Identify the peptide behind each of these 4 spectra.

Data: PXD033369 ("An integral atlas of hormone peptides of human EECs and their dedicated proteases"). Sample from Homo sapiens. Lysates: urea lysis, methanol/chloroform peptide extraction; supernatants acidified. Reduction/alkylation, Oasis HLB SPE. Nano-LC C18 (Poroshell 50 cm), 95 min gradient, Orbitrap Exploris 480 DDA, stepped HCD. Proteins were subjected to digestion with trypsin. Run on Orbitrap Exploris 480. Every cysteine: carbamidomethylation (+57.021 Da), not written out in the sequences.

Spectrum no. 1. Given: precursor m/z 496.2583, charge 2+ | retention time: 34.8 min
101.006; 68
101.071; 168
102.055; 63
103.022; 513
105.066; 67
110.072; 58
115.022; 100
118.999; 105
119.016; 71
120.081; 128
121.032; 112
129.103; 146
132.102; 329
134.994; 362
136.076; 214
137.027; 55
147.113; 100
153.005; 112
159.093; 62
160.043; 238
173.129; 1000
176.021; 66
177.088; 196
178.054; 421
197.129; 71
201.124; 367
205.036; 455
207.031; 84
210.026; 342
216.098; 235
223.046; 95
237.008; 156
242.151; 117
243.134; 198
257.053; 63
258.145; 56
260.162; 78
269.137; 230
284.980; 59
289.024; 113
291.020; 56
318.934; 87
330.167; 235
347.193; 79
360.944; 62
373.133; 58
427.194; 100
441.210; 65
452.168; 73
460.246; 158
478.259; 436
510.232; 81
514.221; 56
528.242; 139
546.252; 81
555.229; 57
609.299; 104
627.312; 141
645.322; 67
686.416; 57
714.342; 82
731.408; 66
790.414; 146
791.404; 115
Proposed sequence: KENSSVEAK
Reliability: 0.90
Also possible: none
Taxon: Homo sapiens
Residues whose order the peaks leave open: K1-E2, N3-S5, E7-A8
Fragment annotation:
102.055	imm(E)
129.103	y(1)-18
147.113	y(1)
201.124	y(2)-17
258.145	b(2)
330.167	y(3)-17
347.193	y(3)
441.210	b(4)-18
528.242	b(5)-18
546.252	b(5)
627.312	b(6)-18
645.322	b(6)

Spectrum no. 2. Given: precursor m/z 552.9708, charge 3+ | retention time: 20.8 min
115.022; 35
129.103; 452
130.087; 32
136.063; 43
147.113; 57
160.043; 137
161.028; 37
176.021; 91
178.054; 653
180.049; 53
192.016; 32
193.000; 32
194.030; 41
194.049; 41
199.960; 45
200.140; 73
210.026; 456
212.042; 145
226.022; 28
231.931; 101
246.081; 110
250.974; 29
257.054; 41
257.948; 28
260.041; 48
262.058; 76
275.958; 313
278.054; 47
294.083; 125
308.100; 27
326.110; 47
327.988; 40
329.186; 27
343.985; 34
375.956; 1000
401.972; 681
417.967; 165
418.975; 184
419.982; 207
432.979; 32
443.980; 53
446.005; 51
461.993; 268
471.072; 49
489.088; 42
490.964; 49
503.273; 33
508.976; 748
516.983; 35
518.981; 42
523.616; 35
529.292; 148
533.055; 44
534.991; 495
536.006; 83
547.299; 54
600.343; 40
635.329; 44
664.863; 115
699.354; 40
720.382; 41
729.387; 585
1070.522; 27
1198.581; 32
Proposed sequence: AKEELERQAVDQIK
Reliability: 0.90
Also possible: none
Taxon: Homo sapiens
Residues whose order the peaks leave open: L5-D11
Fragment annotation:
129.103	y(1)-18
130.087	y(1)-17
147.113	y(1)
200.140	b(2)
329.186	b(3)
529.292	y(13)^3
547.299	precursor-17^3
600.343	y(10)^2
635.329	b(11)^2
664.863	y(11)^2
699.354	b(12)^2
720.382	y(12)-18^2
729.387	y(12)^2

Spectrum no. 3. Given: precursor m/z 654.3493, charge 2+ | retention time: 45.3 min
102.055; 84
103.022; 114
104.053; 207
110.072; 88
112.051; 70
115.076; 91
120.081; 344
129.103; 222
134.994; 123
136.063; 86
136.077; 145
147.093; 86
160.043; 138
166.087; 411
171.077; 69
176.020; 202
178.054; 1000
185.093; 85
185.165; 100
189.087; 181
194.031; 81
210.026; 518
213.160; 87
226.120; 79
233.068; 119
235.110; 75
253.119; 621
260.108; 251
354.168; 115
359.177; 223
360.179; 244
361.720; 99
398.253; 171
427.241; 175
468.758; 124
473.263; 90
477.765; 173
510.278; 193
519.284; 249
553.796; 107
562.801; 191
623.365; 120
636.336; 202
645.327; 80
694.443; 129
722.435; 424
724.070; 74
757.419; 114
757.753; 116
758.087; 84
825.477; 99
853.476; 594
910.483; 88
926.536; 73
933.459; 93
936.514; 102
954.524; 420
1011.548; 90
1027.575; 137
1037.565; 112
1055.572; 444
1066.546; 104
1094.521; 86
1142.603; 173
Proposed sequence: IQRPQVMTTSF
Reliability: 0.99
Also possible: none
Taxon: Homo sapiens
Residues whose order the peaks leave open: I1-Q2, P4-Q5
Fragment annotation:
104.053	imm(M)
120.081	imm(F)
166.087	y(1)
171.077	int(TS-18)
189.087	int(TS)
226.120	int(PQ)
235.110	y(2)-18
253.119	y(2)
354.168	y(3)
359.177	int(QVM)
361.720	b(6)^2
398.253	b(3)
427.241	b(7)^2
468.758	b(8)-18^2
477.765	b(8)^2
510.278	int(QRPQ)
519.284	b(9)-18^2
562.801	b(10)-18^2
623.365	b(5)
694.443	a(6)
722.435	b(6)
825.477	a(7)
853.476	b(7)
936.514	b(8)-18
954.524	b(8)
1027.575	a(9)
1037.565	b(9)-18
1055.572	b(9)
1066.546	y(9)
1142.603	b(10)

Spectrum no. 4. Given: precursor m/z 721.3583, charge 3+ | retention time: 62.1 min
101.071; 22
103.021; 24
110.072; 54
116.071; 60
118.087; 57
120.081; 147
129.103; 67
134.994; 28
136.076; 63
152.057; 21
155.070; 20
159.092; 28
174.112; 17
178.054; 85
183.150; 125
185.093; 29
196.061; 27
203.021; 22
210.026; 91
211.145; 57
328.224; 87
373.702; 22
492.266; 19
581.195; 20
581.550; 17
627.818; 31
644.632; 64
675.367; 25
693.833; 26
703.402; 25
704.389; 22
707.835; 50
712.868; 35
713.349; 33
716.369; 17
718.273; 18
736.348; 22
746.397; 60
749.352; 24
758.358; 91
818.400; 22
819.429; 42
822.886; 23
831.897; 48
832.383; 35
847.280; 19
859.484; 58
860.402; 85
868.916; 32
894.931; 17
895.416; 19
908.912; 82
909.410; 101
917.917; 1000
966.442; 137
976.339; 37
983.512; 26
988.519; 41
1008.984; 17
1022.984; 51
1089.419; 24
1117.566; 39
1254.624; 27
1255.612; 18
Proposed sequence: GARYNLAIEEHCTFGDPIV
Reliability: 0.99
Also possible: none
Taxon: Homo sapiens
Residues whose order the peaks leave open: G1-L6
Fragment annotation:
101.071	a(2)
110.072	imm(H)
118.087	y(1)
120.081	imm(F)
136.076	imm(Y)
183.150	int(PI-28)
211.145	int(PI)
328.224	y(3)
373.702	b(7)^2
627.818	b(11)^2
675.367	b(6)
707.835	b(12)^2
746.397	b(7)
749.352	b(13)-18^2
758.358	b(13)^2
822.886	b(14)-18^2
831.897	b(14)^2
859.484	b(8)
860.402	b(15)^2
908.912	b(16)-18^2
909.410	b(16)-17^2
917.917	b(16)^2
966.442	b(17)^2
988.519	b(9)
1008.984	y(17)-17^2
1022.984	b(18)^2
1117.566	b(10)
1254.624	b(11)